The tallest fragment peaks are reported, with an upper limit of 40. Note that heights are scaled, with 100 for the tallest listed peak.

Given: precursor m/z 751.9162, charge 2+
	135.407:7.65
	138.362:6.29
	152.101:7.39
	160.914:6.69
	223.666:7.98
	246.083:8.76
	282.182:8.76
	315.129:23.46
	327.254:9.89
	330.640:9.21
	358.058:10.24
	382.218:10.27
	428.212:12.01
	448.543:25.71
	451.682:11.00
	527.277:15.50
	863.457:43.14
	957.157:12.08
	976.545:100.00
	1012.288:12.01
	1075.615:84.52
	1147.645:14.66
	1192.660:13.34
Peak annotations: 863.46 y7, 976.55 y8 +I, 1075.62 y9 +V, 315.13 b3 +DAQ, 428.21 b4 +I, 527.28 b5 +V
Possible sequences: {"DAQIVIMTTEILR": "90%"}
Precursor error: +0.3 ppm
Bonds covered: 4 of 12
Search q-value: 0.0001

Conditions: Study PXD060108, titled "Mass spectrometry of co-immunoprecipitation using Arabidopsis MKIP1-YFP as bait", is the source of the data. Species: Arabidopsis thaliana. Proteolysis: trypsin. The instrument used was Q Exactive. Fragment m/z values are singly charged equivalents where a charge could be assigned, and as recorded otherwise.